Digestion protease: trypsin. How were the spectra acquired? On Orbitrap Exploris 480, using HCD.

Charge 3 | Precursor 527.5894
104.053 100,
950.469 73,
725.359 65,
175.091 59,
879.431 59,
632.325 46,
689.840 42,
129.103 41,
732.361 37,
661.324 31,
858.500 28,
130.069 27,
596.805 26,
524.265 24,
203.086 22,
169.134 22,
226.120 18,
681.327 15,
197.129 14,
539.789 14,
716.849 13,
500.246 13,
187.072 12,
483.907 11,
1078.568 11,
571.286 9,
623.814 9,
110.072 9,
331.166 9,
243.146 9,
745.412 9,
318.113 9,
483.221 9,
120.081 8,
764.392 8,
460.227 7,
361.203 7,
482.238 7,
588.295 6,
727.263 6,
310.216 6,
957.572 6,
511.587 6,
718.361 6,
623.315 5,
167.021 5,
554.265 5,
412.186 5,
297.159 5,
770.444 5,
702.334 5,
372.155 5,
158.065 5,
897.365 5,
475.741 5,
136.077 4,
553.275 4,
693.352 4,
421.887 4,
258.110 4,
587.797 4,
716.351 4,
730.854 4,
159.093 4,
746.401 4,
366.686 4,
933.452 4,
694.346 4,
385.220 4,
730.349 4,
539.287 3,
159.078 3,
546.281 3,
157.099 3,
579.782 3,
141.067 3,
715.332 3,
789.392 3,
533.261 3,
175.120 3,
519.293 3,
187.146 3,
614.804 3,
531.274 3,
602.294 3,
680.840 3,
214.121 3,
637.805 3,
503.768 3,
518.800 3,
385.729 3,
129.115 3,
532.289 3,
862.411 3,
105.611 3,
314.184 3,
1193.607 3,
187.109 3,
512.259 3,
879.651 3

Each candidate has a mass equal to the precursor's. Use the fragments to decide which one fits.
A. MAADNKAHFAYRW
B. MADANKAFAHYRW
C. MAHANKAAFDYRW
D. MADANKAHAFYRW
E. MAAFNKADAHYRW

B = MADANKAFAHYRW. A count of matched b and y ions gives 12 for A, 18 for B, 5 for C, 14 for D and 9 for E.

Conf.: 99%
Interpreted peaks:
ion	m/z
y2	361.203
y3	524.265
y4	661.324
y4(2+)	331.166
y5	732.361
y5(2+)	366.686
y6	879.431
y7	950.469
y7(2+)	475.741
y8	1078.568
y8(2+)	539.789
y9(2+)	596.805
y10(2+)	632.325
y10(3+)	421.887
y11(2+)	689.840
y11(3+)	460.227
y12(2+)	725.359
y12(3+)	483.907
b2	203.086
b3	318.113
b7	702.334
y5-17	715.332
y6-17	862.411
y7-17	933.452
y8-17(2+)	531.274
y9-17(2+)	588.295
y10-17(2+)	623.814
y11-18(2+)	680.840
y11-17(2+)	681.327
y12-18(2+)	716.351
y12-17(2+)	716.849
a2	175.091
int AD-28	159.078
int AD	187.072
int NK	243.146
int ADA	258.110
int ANK	314.184
int ADAN	372.155
int ANKA	385.220
imm. M	104.053
imm. H	110.072
imm. F	120.081
imm. R	129.115
imm. Y	136.077
imm. W	159.093